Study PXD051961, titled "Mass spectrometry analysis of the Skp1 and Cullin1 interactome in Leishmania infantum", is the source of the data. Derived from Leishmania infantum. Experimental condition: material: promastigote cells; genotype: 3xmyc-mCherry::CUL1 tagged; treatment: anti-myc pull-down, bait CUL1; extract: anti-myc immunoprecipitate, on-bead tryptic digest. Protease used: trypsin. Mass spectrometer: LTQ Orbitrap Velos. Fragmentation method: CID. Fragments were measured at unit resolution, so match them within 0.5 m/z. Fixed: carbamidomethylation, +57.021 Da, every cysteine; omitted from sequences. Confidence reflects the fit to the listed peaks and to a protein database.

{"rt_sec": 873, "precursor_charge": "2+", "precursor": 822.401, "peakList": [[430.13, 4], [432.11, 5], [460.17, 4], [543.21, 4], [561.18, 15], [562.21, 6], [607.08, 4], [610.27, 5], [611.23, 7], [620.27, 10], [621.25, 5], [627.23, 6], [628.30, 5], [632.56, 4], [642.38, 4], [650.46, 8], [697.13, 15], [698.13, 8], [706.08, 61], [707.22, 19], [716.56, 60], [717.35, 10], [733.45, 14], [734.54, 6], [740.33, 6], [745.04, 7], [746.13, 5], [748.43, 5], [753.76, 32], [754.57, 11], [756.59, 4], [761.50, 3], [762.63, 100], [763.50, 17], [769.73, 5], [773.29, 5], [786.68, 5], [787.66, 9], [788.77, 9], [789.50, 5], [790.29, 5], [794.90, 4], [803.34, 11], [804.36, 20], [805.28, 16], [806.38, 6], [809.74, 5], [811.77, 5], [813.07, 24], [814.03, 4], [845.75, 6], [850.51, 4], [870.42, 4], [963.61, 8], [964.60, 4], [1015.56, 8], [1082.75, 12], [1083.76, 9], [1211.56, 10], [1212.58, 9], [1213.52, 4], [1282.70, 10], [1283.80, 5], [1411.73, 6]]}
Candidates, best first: {"VLPEEGEEGSGAGVTGR": "uncertain"}
Measured neutral mass: 1642.787 Da
Ion assignments: y4 432.11 | y6-NH3 543.21 | y15(2+) 716.56 | y9 761.50